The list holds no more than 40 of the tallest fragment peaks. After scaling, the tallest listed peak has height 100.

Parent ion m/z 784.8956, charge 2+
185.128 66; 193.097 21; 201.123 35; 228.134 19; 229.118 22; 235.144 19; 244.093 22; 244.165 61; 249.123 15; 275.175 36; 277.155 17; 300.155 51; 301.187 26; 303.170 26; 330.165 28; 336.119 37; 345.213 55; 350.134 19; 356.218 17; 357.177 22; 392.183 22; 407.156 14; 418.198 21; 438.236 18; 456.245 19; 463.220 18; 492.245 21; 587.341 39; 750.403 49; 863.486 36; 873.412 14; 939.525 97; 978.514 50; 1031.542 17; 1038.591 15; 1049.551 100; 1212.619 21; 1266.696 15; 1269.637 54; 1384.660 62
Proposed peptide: ALDGYADLYLETPK
Reliability: secure
Modified residues: none | Elemental formula: C72H109N15O24 | Monoisotopic mass: 1567.7770 Da | Precursor error: -0.2 ppm | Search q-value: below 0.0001 | From protein: DUF4292 domain-containing protein (CT1212, Q8KD43) | Location: 75-88 | Organism: Chlorobaculum tepidum | Precursor neutral mass: 1567.777 Da | Stretches of unproven order: A1-L2, L10-E11, P13-K14
Fragment annotation:
185.128 66 "b2"; 193.097 21 "?"; 201.123 35 "LD-CO internal"; 228.134 19 "?"; 229.118 22 "LD internal"; 235.144 19 "?"; 244.093 22 "?"; 244.165 61 "y2"; 249.123 15 "?"; 275.175 36 "?"; 277.155 17 "LY internal"; 300.155 51 "b3"; 301.187 26 "?"; 303.170 26 "?"; 330.165 28 "?"; 336.119 37 "DGY internal"; 345.213 55 "y3"; 350.134 19 "YAD internal"; 356.218 17 "?"; 357.177 22 "b4"; 392.183 22 "DLY internal"; 407.156 14 "DGYA internal"; 418.198 21 "?"; 438.236 18 "?"; 456.245 19 "y4-H2O"; 463.220 18 "YADL internal"; 492.245 21 "?"; 587.341 39 "y5"; 750.403 49 "y6"; 863.486 36 "y7"; 873.412 14 "?"; 939.525 97 "?"; 978.514 50 "y8"; 1031.542 17 "y9-H2O"; 1038.591 15 "?"; 1049.551 100 "y9"; 1212.619 21 "y10"; 1266.696 15 "?"; 1269.637 54 "y11"; 1384.660 62 "y12"

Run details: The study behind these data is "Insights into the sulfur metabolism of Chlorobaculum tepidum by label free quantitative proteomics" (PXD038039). The sample is from Chlorobaculum tepidum TLS. The sample: material: whole cell lysate; time: 20 hours post incubation. Proteins were subjected to digestion with trypsin. Dissociation method: HCD.